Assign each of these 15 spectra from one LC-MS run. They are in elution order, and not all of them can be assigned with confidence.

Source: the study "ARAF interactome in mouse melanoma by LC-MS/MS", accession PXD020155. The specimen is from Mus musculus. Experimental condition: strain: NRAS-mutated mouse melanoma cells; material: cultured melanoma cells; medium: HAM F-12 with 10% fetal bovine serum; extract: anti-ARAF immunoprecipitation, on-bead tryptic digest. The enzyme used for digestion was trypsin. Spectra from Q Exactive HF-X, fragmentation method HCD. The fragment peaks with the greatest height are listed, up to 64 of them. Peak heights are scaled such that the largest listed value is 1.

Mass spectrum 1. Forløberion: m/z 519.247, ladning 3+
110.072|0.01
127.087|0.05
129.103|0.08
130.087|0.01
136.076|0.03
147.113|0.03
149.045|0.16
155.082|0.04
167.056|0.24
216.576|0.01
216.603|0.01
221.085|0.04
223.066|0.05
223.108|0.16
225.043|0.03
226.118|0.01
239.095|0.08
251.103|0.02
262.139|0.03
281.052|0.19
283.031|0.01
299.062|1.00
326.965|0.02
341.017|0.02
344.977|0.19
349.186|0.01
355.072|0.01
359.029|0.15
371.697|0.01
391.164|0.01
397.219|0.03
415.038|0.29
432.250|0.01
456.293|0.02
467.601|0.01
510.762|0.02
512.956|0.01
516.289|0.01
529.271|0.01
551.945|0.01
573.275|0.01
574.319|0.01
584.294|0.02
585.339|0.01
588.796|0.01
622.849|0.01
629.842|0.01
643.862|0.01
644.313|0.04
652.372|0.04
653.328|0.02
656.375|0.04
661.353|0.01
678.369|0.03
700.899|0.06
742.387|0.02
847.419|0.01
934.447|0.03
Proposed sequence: SYENKSGETQAVDK (90%)
Theoretical neutral mass: 1554.7162 Da | Share of listed intensity explained: 13% | Source protein: FMR1-interacting protein NUFIP2 (Nufip2, Q5F2E7)
Peak labels: 147.11 is y1, 262.14 is y2, 432.25 is y4, 661.35 is y6, 847.42 is y8, 934.45 is y9, 588.80 is y11(2+), 653.33 is y12(2+), 251.10 is b2, 129.10 is y1-18, 130.09 is y1-17, 223.11 is a2, 136.08 is imm. Y

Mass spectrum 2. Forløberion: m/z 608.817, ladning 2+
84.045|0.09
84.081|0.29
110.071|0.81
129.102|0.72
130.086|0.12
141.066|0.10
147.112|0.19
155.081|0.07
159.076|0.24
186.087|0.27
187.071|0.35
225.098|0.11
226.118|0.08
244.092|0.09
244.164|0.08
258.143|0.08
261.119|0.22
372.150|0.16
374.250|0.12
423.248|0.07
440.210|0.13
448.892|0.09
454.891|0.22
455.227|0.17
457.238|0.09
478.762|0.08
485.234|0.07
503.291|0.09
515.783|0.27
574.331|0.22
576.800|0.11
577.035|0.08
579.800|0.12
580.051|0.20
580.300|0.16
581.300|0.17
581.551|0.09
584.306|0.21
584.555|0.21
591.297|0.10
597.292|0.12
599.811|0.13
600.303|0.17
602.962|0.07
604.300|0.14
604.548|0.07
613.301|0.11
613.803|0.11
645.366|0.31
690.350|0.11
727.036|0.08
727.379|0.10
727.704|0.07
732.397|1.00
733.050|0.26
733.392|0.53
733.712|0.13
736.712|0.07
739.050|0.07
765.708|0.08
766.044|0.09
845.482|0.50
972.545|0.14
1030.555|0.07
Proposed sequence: GEGQLSAAERAK (99%)
Theoretical neutral mass: 1215.6208 Da | Share of listed intensity explained: 48% | Source protein: Elongation factor 2 (Eef2, P58252)
Peak labels: 147.11 is y1, 374.25 is y3, 503.29 is y4, 574.33 is y5, 645.37 is y6, 732.40 is y7, 845.48 is y8, 423.25 is y8(2+), 1030.56 is y10, 515.78 is y10(2+), 580.30 is y11(2+), 187.07 is b2, 244.09 is b3, 372.15 is b4, 485.23 is b5, 129.10 is y1-18, 130.09 is y1-17, 478.76 is y9-17(2+), 159.08 is a2, 457.24 is a5, 599.81 is precursor-18(2+), 600.30 is precursor-17(2+), 84.05 is imm. E-18, 84.08 is imm. K-17

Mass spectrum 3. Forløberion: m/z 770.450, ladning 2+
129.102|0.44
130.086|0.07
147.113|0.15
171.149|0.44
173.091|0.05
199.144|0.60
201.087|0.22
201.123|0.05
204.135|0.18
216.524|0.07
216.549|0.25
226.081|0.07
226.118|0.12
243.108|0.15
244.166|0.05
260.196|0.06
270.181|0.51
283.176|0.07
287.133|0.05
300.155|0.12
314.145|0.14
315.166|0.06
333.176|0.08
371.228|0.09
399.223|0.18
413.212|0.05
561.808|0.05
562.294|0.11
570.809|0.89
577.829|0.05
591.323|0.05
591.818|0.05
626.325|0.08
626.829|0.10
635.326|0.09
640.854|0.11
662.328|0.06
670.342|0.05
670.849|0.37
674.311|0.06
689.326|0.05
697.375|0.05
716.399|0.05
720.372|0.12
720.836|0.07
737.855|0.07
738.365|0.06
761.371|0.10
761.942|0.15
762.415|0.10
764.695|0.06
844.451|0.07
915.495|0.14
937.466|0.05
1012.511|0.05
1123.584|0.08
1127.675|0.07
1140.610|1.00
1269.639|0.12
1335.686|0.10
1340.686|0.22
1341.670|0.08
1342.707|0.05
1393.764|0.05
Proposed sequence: NQAVKERAQGVVLK (90%)
Theoretical neutral mass: 1538.8893 Da | Share of listed intensity explained: 17% | Source protein: Actin-related protein 2/3 complex subunit 5-like protein (Arpc5l, Q9D898)
Peak labels: 147.11 is y1, 260.20 is y2, 1127.68 is y10, 243.11 is b2, 314.15 is b3, 413.21 is b4, 670.34 is b6, 591.32 is b11(2+), 640.85 is b12(2+), 1393.76 is b13, 129.10 is y1-18, 130.09 is y1-17, 226.08 is b2-17, 761.94 is precursor-17(2+)
Likely interfering peptide: VVAEPQAQRVQEGK (2+), giving 199.14 is b2, 204.14 is y2, 270.18 is b3, 333.18 is y3, 399.22 is b4, 716.40 is y6, 915.50 is y8, 1140.61 is y10, 1340.69 is y12

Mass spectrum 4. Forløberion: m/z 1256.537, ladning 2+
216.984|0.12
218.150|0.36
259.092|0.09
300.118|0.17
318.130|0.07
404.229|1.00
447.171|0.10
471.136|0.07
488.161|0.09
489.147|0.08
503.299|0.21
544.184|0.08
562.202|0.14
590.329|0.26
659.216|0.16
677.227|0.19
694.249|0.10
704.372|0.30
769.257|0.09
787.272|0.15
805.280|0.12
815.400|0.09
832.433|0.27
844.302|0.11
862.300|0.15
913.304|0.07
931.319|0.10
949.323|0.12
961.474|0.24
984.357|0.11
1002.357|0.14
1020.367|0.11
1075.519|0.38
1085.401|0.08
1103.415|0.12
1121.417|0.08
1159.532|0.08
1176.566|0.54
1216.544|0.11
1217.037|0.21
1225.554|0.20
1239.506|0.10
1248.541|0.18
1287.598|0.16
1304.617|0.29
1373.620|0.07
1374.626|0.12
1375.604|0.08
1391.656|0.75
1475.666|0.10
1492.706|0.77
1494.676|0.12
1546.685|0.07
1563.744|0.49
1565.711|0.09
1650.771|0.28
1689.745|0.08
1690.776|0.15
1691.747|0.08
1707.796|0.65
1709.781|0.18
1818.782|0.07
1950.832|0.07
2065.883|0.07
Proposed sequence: STEEDDQGSATSQTNEQNSVWAK (99%)
Theoretical neutral mass: 2511.0633 Da | Share of listed intensity explained: 80% | Source protein: Trinucleotide repeat-containing gene 6A protein (Tnrc6a, Q3UHK8)
Peak labels: 218.15 is y2, 404.23 is y3, 503.30 is y4, 590.33 is y5, 704.37 is y6, 832.43 is y7, 961.47 is y8, 1075.52 is y9, 1176.57 is y10, 1304.62 is y11, 1391.66 is y12, 1492.71 is y13, 1563.74 is y14, 1650.77 is y15, 1707.80 is y16, 2065.88 is y19, 318.13 is b3, 447.17 is b4, 562.20 is b5, 677.23 is b6, 805.28 is b7, 862.30 is b8, 1020.37 is b10, 1121.42 is b11, 815.40 is y7-17, 1159.53 is y10-17, 1287.60 is y11-17, 1374.63 is y12-17, 1475.67 is y13-17, 1690.78 is y16-17, 300.12 is b3-18, 544.18 is b5-18, 659.22 is b6-18, 787.27 is b7-18, 844.30 is b8-18, 931.32 is b9-18, 1002.36 is b10-18, 1103.42 is b11-18, 259.09 is internal-EE, 488.16 is internal-EDDQ, 489.15 is internal-EEDD

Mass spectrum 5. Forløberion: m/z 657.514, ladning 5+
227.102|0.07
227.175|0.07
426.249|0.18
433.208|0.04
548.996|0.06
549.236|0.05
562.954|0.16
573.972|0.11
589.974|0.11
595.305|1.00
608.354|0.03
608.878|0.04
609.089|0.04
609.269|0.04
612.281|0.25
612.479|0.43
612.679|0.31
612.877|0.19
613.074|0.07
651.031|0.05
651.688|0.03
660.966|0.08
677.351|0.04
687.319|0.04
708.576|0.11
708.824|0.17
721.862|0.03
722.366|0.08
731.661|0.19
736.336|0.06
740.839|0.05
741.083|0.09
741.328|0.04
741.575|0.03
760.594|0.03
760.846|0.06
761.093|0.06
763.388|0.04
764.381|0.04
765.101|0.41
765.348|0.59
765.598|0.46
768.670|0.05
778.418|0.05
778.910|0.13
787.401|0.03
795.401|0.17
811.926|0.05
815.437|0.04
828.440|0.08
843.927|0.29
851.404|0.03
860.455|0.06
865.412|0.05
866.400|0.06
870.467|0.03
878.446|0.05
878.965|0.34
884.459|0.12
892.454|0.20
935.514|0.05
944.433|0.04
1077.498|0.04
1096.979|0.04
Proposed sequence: ILPESFFKEPDSGSHSRQSSTDSSGGHPGPR (90%)
Theoretical neutral mass: 3282.5290 Da | Share of listed intensity explained: 13% | Source protein: WW domain-containing transcription regulator protein 1 (Wwtr1, Q9EPK5)
Peak labels: 426.25 is y4, 677.35 is y7, 764.38 is y8, 851.40 is y9, 660.97 is y20(3+), 1096.98 is y22(2+), 731.66 is y22(3+), 866.40 is y25(3+), 944.43 is y27(3+), 227.18 is b2, 612.28 is y13-18(2+)

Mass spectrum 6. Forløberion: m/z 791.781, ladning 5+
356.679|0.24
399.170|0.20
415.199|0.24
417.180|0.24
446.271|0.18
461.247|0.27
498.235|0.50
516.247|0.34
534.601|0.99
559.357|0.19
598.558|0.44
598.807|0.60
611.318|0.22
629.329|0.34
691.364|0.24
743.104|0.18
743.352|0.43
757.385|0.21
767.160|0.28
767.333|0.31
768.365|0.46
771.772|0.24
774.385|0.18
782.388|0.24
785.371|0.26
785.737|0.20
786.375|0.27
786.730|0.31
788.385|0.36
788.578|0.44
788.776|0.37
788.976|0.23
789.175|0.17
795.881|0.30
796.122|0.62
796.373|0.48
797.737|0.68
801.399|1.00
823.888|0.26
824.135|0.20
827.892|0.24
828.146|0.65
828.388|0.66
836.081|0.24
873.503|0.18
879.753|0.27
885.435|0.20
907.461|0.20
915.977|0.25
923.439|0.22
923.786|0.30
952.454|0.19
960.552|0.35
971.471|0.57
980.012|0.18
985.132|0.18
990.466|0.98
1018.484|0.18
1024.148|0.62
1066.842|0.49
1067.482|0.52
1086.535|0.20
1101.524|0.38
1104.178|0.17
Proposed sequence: TPMSVLQQTGGSMMDGPGPRIPDHPRSSVPENHAQSR (90%)
Theoretical neutral mass: 3953.8683 Da | Share of listed intensity explained: 48% | Source protein: Serine/arginine repetitive matrix protein 2 (Srrm2, Q8BTI8)
Peak labels: 461.25 is y4, 356.68 is y6(2+), 801.40 is y14(2+), 534.60 is y14(3+), 797.74 is y22(3+), 836.08 is y23(3+), 879.75 is y24(3+), 923.44 is y25(3+), 952.45 is y26(3+), 971.47 is y27(3+), 990.47 is y28(3+), 1024.15 is y29(3+), 1066.84 is y30(3+), 417.18 is b4, 516.25 is b5, 629.33 is b6, 757.39 is b7, 885.44 is b8, 399.17 is b4-18, 498.24 is b5-18, 611.32 is b6-18, 788.39 is precursor-17(5+), 415.20 is internal-PMSV, 788.58 is precursor-17(5+) M+1, 788.78 is precursor-17(5+) M+2, 788.98 is precursor-17(5+) M+3

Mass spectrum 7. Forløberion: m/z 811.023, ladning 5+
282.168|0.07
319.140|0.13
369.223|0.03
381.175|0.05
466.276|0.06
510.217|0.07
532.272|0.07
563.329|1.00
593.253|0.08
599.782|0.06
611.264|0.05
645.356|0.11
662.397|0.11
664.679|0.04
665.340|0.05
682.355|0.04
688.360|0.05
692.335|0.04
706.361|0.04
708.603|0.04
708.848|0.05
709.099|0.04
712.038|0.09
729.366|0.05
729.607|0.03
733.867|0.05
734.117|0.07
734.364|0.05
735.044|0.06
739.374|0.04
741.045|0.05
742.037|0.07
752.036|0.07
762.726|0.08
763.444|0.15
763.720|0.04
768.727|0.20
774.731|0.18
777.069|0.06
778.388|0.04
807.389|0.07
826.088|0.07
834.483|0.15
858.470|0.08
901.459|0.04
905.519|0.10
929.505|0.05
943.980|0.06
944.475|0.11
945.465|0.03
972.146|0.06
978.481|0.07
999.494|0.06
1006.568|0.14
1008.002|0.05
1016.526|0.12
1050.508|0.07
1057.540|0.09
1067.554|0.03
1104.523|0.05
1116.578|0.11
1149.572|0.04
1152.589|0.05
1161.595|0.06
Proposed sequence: QERENAARGADGKPPSLTLAASTPGPEETLTAATVPPPPR (90%)
Theoretical neutral mass: 4050.0770 Da | Share of listed intensity explained: 53% | Source protein: Protein PRRC2A (Prrc2a, Q7TSC1)
Peak labels: 369.22 is y3, 466.28 is y4, 563.33 is y5, 282.17 is y5(2+), 662.40 is y6, 763.44 is y7, 834.48 is y8, 905.52 is y9, 1006.57 is y10, 599.78 is b11(2+), 692.34 is b13(2+), 664.68 is b19(3+), 688.36 is b20(3+), 1067.55 is b21(2+), 712.04 is b21(3+), 741.05 is b22(3+), 1161.60 is b23(2+), 774.73 is b23(3+), 826.09 is b25(3+), 901.46 is b27(3+), 944.48 is b28(3+), 1152.59 is b23-18(2+), 381.18 is internal-PGPE, 510.22 is internal-PGPEE, 611.26 is internal-PGPEET

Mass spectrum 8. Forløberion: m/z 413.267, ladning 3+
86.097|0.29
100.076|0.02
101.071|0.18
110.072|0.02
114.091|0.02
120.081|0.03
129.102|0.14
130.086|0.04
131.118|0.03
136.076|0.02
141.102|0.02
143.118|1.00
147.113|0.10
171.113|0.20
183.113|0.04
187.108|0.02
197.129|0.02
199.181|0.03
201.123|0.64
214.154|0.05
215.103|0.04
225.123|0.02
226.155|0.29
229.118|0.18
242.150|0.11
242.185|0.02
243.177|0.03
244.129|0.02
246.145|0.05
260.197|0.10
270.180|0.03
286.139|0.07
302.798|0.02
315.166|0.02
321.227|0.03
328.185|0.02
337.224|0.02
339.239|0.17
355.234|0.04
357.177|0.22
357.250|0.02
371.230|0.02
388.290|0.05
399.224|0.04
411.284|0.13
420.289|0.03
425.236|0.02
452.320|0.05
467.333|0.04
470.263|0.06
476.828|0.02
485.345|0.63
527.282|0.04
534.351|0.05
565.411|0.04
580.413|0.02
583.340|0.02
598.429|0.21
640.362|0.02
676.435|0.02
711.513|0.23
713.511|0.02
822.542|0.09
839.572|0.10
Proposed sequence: AVDLQILPKIK (99%)
Theoretical neutral mass: 1236.7806 Da | Share of listed intensity explained: 88% | Source protein: Large ribosomal subunit protein eL6 (Rpl6, P47911)
Peak labels: 147.11 is y1, 260.20 is y2, 388.29 is y3, 485.35 is y4, 243.18 is y4(2+), 598.43 is y5, 711.51 is y6, 839.57 is y7, 420.29 is y7(2+), 476.83 is y8(2+), 171.11 is b2, 286.14 is b3, 399.22 is b4, 527.28 is b5, 640.36 is b6, 129.10 is y1-18, 130.09 is y1-17, 242.19 is y2-18, 467.33 is y4-18, 822.54 is y7-17, 143.12 is a2, 371.23 is a4, 187.11 is internal-VD-28, 201.12 is internal-DL-28, 214.15 is internal-LQ-28, 215.10 is internal-VD, 226.16 is internal-PK, 229.12 is internal-DL, 242.15 is internal-LQ, 328.19 is internal-VDL, 339.24 is internal-LPK, 355.23 is internal-LQI, 357.18 is internal-DLQ, 452.32 is internal-ILPK, 470.26 is internal-DLQI, 86.10 is imm. L/I, 101.07 is imm. Q

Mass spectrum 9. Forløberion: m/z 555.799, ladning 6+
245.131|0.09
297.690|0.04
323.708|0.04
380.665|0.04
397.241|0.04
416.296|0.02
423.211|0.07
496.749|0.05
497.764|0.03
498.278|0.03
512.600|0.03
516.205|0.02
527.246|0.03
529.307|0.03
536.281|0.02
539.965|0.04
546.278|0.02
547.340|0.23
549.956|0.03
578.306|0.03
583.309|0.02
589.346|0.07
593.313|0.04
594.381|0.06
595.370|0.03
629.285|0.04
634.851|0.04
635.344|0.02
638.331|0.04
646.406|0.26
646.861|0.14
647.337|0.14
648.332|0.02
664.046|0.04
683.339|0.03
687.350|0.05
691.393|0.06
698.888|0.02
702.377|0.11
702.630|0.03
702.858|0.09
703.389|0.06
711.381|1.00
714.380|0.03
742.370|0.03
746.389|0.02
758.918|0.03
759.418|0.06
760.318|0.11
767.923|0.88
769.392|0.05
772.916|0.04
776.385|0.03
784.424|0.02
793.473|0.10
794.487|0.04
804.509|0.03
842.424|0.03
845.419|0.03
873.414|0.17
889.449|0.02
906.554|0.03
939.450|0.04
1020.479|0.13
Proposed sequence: IRHVDAHATLSDGVVVQVM(+15.99)GLLSNSGQPERK (60%)
Peak labels: 529.31 is y4, 714.38 is y6, 687.35 is b13(2+)

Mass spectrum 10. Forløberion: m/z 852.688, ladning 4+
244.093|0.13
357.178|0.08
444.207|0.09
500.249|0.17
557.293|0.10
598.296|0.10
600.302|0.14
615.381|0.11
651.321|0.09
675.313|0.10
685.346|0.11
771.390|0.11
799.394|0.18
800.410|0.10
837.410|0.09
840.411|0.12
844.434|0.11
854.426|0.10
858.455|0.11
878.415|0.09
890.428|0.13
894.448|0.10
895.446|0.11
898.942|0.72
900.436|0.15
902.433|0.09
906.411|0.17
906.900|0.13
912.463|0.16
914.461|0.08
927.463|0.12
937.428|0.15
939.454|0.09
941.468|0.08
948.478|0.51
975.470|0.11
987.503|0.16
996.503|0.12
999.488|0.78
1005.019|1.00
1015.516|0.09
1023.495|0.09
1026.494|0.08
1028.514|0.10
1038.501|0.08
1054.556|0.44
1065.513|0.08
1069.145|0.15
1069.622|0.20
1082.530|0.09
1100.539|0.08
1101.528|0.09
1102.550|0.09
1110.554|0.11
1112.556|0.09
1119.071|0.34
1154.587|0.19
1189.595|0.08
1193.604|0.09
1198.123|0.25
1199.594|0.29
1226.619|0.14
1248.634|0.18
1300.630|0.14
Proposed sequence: TVNELQNLTSAEVIVPRDQTPDENEEVIVR (99%)
Theoretical neutral mass: 3406.7216 Da | Share of listed intensity explained: 60% | Source protein: Insulin-like growth factor 2 mRNA-binding protein 2 (Igf2bp2, Q5SF07)
Peak labels: 615.38 is y5, 858.46 is y7, 987.50 is y8, 1102.55 is y9, 1199.59 is y10, 600.30 is y10(2+), 898.94 is y15(2+), 948.48 is y16(2+), 1005.02 is y17(2+), 1119.07 is y19(2+), 1154.59 is y20(2+), 1198.12 is y21(2+), 1248.63 is y22(2+), 444.21 is b4, 557.29 is b5, 685.35 is b6, 799.39 is b7, 912.46 is b8, 1100.54 is b10, 1300.63 is b12, 1054.56 is b19(2+), 890.43 is y15-17(2+), 939.45 is y16-18(2+), 1110.55 is y19-17(2+), 1189.60 is y21-17(2+), 895.45 is b8-17, 996.50 is b9-17, 1082.53 is b10-18, 244.09 is internal-NE, 357.18 is internal-NEL, 598.30 is internal-PRDQT

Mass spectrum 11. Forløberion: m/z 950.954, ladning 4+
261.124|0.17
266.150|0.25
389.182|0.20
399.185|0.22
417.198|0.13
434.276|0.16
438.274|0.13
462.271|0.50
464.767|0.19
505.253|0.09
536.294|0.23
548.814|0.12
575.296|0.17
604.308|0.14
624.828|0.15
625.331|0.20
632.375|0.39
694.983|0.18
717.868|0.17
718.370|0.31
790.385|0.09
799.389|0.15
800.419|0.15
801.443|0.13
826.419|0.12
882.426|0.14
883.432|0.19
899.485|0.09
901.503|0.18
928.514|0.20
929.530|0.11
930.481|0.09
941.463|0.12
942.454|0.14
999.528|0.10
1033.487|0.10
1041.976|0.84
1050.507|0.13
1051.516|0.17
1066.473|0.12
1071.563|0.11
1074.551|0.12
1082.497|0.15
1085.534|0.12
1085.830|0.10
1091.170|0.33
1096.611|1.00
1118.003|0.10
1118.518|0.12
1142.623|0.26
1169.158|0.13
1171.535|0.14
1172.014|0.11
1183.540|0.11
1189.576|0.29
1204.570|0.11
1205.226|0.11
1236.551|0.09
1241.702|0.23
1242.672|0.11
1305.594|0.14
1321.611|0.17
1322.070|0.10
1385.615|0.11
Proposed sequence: ISESIPYLKEGIESGDPGTDDGRFYFHLGDAMQR (60%)
Peak labels: 505.25 is y4, 799.39 is y13(2+), 1041.98 is y18(2+), 694.98 is y18(3+), 1171.54 is y21(2+), 1385.62 is y25(2+), 1091.17 is y29(3+), 417.20 is b4, 790.39 is b7, 399.19 is b4-18, 1142.62 is b10-18

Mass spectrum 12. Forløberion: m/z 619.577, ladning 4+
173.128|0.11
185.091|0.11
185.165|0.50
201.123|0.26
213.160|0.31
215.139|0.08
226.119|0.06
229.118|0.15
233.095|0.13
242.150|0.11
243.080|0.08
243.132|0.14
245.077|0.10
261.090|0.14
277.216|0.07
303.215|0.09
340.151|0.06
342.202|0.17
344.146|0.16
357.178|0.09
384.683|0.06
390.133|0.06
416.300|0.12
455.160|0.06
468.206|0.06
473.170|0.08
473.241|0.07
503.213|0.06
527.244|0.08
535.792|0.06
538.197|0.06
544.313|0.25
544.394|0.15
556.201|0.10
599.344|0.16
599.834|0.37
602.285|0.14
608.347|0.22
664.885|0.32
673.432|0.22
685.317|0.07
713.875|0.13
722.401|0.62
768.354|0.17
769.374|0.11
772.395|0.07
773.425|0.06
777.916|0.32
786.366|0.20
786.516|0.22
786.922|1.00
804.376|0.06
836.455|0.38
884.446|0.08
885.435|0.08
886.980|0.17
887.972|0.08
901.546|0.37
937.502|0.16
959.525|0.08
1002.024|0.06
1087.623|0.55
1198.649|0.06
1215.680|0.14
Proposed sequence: VLEMETTVEDLQWDIEKLRK (99%)
Theoretical neutral mass: 2474.2727 Da | Share of listed intensity explained: 85% | Source protein: E3 ubiquitin-protein ligase BRE1B (Rnf40, Q3U319)
Peak labels: 303.22 is y2, 416.30 is y3, 544.39 is y4, 673.43 is y5, 786.52 is y6, 901.55 is y7, 1087.62 is y8, 544.31 is y8(2+), 1215.68 is y9, 608.35 is y9(2+), 664.89 is y10(2+), 722.40 is y11(2+), 786.92 is y12(2+), 836.46 is y13(2+), 886.98 is y14(2+), 937.50 is y15(2+), 1002.02 is y16(2+), 213.16 is b2, 342.20 is b3, 473.24 is b4, 602.29 is b5, 804.38 is b7, 1198.65 is y9-17, 599.34 is y9-18(2+), 599.83 is y9-17(2+), 777.92 is y12-18(2+), 685.32 is b6-18, 786.37 is b7-18, 885.44 is b8-18, 185.17 is a2, 173.13 is internal-TV-28, 201.12 is internal-TV, 215.14 is internal-LE-28, 229.12 is internal-VE, 233.10 is internal-EM-28, 242.15 is internal-LQ, 243.08 is internal-EM-18, 243.13 is internal-LE, 245.08 is internal-ED, 261.09 is internal-EM, 344.15 is internal-VED, 357.18 is internal-DLQ, 390.13 is internal-EME, 503.21 is internal-LEME

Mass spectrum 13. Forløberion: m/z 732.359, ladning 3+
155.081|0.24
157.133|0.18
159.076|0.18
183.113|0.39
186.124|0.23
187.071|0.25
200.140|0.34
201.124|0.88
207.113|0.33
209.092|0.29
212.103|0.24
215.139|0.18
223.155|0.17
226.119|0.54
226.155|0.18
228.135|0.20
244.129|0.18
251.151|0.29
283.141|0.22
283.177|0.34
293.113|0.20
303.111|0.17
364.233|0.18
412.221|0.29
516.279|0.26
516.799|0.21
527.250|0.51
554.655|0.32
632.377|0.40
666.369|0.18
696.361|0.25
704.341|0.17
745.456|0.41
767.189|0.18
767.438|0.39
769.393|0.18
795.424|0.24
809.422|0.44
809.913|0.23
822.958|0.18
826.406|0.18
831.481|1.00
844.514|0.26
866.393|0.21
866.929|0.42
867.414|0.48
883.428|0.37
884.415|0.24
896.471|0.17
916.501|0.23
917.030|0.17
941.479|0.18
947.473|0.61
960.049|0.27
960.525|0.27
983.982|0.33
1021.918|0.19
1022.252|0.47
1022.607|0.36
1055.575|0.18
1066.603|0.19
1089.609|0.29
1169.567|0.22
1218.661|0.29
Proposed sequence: EVSFDGNDLENMVLSLREK (99%)
Theoretical neutral mass: 2194.0576 Da | Share of listed intensity explained: 22% | Source protein: HECT domain E3 ubiquitin protein ligase 4 (Hectd4, E9Q2E4)
Peak labels: 632.38 is y5, 745.46 is y6, 844.51 is y7, 1089.61 is y9, 1218.66 is y10, 666.37 is y11(2+), 809.42 is y14(2+), 866.93 is y15(2+), 983.98 is y17(2+), 364.23 is y6-18(2+), 201.12 is a2

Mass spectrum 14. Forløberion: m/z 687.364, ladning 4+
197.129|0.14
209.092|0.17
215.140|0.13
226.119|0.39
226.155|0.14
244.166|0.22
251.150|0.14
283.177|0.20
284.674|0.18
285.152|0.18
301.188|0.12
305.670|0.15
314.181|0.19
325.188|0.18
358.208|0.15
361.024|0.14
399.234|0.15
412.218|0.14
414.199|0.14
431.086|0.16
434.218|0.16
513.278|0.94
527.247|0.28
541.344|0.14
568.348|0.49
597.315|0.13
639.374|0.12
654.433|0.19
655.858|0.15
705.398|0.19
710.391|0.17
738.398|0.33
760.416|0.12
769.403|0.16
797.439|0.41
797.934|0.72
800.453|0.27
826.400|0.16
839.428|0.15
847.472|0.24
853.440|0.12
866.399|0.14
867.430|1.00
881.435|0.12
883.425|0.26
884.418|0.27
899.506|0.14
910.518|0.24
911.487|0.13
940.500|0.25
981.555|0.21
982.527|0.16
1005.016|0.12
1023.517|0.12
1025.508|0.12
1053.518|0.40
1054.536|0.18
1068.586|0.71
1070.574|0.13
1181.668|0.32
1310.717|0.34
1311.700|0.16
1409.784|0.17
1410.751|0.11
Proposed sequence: RLENPQEWVGQVEISALSLMYRK (99%)
Theoretical neutral mass: 2745.4272 Da | Share of listed intensity explained: 55% | Source protein: OTU domain-containing protein 4 (Otud4, B2RRE7)
Peak labels: 597.32 is y4, 710.39 is y5, 797.44 is y6, 910.52 is y7, 981.56 is y8, 1068.59 is y9, 1181.67 is y10, 1310.72 is y11, 655.86 is y11(2+), 1409.78 is y12, 705.40 is y12(2+), 797.93 is y14(2+), 847.47 is y15(2+), 940.50 is y16(2+), 1005.02 is y17(2+), 399.23 is b3, 513.28 is b4, 305.67 is b5(2+), 738.40 is b6, 867.43 is b7, 434.22 is b7(2+), 1053.52 is b8, 760.42 is y13-18(2+), 226.12 is internal-PQ, 414.20 is internal-GQVE

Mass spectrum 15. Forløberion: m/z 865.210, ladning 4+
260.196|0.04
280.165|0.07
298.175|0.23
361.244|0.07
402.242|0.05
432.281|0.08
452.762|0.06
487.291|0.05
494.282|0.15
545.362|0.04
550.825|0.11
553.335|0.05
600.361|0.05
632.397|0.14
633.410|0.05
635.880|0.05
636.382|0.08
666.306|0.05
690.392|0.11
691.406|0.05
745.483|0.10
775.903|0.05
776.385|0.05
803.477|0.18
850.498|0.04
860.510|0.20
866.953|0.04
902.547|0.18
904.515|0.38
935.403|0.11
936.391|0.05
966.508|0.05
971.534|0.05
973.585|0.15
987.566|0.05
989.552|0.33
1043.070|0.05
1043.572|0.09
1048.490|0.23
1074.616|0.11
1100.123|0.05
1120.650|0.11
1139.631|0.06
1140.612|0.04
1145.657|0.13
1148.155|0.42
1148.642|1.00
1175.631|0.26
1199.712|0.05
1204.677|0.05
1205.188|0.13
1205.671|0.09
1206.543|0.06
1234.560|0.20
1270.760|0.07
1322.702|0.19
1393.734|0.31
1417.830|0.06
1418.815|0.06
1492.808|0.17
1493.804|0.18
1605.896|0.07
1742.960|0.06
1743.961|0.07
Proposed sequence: NAREFMGELWPLLLSAQENIAGIPSAFLELK (90%)
Theoretical neutral mass: 3456.8115 Da | Share of listed intensity explained: 18% | Source protein: Serine/arginine repetitive matrix protein 1 (Srrm1, Q52KI8)
Peak labels: 260.20 is y2, 904.52 is y8, 452.76 is y8(2+), 1074.62 is y10, 1145.66 is y11, 1205.67 is y22(2+), 935.40 is b8, 1048.49 is b9, 1234.56 is b10, 666.31 is b11(2+)
Likely interfering peptide: SPLPLTLQHLVAFWEDISLATIK (3+), giving 298.18 is b3, 361.24 is y3, 432.28 is y4, 545.36 is y5, 632.40 is y6, 745.48 is y7, 850.50 is b8, 860.51 is y8, 987.57 is b9, 989.55 is y9, 1175.63 is y10, 1199.71 is b11, 1322.70 is y11, 1393.73 is y12, 1492.81 is y13, 1605.90 is y14